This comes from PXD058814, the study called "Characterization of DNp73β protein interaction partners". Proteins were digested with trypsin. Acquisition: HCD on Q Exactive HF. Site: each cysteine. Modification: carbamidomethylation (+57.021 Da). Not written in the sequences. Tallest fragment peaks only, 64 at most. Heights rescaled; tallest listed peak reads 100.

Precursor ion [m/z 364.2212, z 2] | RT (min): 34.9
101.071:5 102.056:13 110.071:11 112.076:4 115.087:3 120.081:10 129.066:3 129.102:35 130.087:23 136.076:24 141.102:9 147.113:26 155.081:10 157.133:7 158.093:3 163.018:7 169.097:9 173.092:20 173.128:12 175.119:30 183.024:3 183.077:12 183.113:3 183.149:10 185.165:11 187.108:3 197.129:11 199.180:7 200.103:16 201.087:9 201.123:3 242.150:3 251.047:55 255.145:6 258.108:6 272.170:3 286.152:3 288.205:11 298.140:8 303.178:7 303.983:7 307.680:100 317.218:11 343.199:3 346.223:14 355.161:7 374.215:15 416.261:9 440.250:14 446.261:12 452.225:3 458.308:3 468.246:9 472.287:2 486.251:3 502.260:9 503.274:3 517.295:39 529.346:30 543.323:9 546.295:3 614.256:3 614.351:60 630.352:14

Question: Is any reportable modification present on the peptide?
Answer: None.

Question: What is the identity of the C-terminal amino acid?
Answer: Lysine, written K.

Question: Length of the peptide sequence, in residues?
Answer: 7 residues in total.

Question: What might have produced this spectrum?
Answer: LPAEGLK, probability 0.95; IPAEGIK, probability 0.05

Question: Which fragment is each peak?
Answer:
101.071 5 ?
102.056 13 imm E
110.071 11 ?
112.076 4 ?
115.087 3 ?
120.081 10 ?
129.066 3 ?
129.102 35 y1-H2O
130.087 23 y1-NH3
136.076 24 ?
141.102 9 ?
147.113 26 y1
155.081 10 ?
157.133 7 ?
158.093 3 ?
163.018 7 ?
169.097 9 ?
173.092 20 ?
173.128 12 ?
175.119 30 ?
183.024 3 ?
183.077 12 ?
183.113 3 ?
183.149 10 a2
185.165 11 ?
187.108 3 ?
197.129 11 ?
199.180 7 ?
200.103 16 ?
201.087 9 ?
201.123 3 ?
242.150 3 ?
251.047 55 ?
255.145 6 ?
258.108 6 internal AEG
272.170 3 ?
286.152 3 ?
288.205 11 ?
298.140 8 internal PAE
303.178 7 ?
303.983 7 ?
307.680 100 y6++
317.218 11 y3
343.199 3 ?
346.223 14 ?
355.161 7 internal PAEG
374.215 15 ?
416.261 9 ?
440.250 14 a5
446.261 12 y4
452.225 3 ?
458.308 3 ?
468.246 9 b5
472.287 2 ?
486.251 3 ?
502.260 9 ?
503.274 3 ?
517.295 39 y5
529.346 30 ?
543.323 9 ?
546.295 3 ?
614.256 3 ?
614.351 60 y6
630.352 14 ?

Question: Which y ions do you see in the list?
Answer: y1, y3, y4, y5 and y6.